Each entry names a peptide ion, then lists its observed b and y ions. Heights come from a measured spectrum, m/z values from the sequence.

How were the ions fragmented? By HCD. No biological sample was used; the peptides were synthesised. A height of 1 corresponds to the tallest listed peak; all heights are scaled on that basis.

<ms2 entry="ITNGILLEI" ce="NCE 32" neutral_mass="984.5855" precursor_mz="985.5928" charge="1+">
<mz>215.139 386.203 499.287 612.372</mz>
<h>0.16 1.00 0.47 0.14</h>
<ion>"b2" "b4" "b5" "b6"</ion>
</ms2>

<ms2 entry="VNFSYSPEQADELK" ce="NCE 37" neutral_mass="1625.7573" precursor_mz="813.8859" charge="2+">
<mz>147.113 214.119 260.197 361.187 389.239 465.232 504.266 575.304 703.362 832.405 929.457 1016.490 1179.553 1266.585 1413.653</mz>
<h>0.08 1.00 0.15 0.15 0.08 0.07 0.20 0.19 0.15 0.08 0.75 0.48 0.16 0.18 0.02</h>
<ion>"y1" "b2" "y2" "b3" "y3" "y8^2" "y4" "y5" "y6" "y7" "y8" "y9" "y10" "y11" "y12"</ion>
</ms2>

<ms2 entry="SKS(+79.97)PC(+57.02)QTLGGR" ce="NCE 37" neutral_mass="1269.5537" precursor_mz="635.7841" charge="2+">
<mz>175.119 216.134 232.140 289.162 383.133 396.195 402.246 444.721 503.294 631.352 791.383 888.436</mz>
<h>0.11 0.30 0.01 0.10 0.02 0.02 0.05 0.15 0.10 0.14 0.15 1.00</h>
<ion>"y1" "b2" "y2" "y3" "b3" "y7^2" "y4" "y8^2" "y5" "y6" "y7" "y8"</ion>
</ms2>

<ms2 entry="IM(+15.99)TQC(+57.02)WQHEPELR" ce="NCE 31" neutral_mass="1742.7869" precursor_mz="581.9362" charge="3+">
<mz>175.119 261.127 288.203 390.704 514.298 547.773 627.788 643.341 691.817 742.341 780.400 815.859 908.458 1094.538 1254.568</mz>
<h>0.10 0.17 0.32 0.05 0.69 0.06 0.29 0.24 0.11 1.00 0.35 0.36 0.16 0.15 0.12</h>
<ion>"y1" "b2" "y2" "y6^2" "y4" "y8^2" "y9^2" "y5" "y10^2" "y11^2" "y6" "y12^2" "y7" "y8" "y9"</ion>
</ms2>

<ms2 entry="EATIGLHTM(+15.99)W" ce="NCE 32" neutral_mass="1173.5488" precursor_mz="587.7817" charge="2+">
<mz>201.087 205.097 302.135 352.133 453.180 590.239 703.323 760.345 873.429 974.476</mz>
<h>0.21 0.51 0.11 0.07 0.06 0.24 0.10 1.00 0.22 0.25</h>
<ion>"b2" "y1" "b3" "y2" "y3" "y4" "y5" "y6" "y7" "y8"</ion>
</ms2>

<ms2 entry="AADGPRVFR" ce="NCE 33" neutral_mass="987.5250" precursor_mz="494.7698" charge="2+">
<mz>143.081 175.119 258.108 322.187 337.708 366.219 421.256 423.733 667.352 814.421</mz>
<h>0.05 0.10 0.02 0.02 0.01 1.00 0.03 0.02 0.01 0.04</h>
<ion>"b2" "y1" "b3" "y2" "y5^2" "y6^2" "y3" "y7^2" "b7" "b8"</ion>
</ms2>

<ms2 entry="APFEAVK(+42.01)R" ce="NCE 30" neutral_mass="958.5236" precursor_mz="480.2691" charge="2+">
<mz>169.097 175.119 316.166 345.224 396.224 444.293 444.751 515.330 516.245 644.373 791.441 888.494</mz>
<h>0.34 0.09 0.07 0.12 0.08 0.23 0.99 0.72 0.03 0.89 1.00 0.07</h>
<ion>"b2" "y1" "b3" "y2" "y6^2" "y3" "y7^2" "y4" "b5" "y5" "y6" "y7"</ion>
</ms2>

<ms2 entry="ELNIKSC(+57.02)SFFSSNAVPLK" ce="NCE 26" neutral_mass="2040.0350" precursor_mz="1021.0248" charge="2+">
<mz>357.177 357.250 470.261 1443.694 1684.800</mz>
<h>0.22 1.00 0.11 0.22 0.11</h>
<ion>"b3" "y3" "b4" "y13" "b15"</ion>
</ms2>

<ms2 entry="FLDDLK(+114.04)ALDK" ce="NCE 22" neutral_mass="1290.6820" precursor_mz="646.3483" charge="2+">
<mz>147.113 261.160 262.140 375.224 376.187 446.261 491.214 516.272 572.814 604.298 688.399 801.483 846.436 916.510 917.473 1030.557 1031.537 1144.621 1145.584</mz>
<h>0.08 0.43 0.17 0.09 0.15 0.23 0.14 0.20 0.21 0.10 0.30 0.12 0.15 0.19 0.10 0.13 1.00 0.05 0.11</h>
<ion>"y1" "b2" "y2" "y3" "b3" "y4" "b4" "y8^2" "y9^2" "b5" "y5" "y6" "b6" "y7" "b7" "b8" "y8" "y9" "b9"</ion>
</ms2>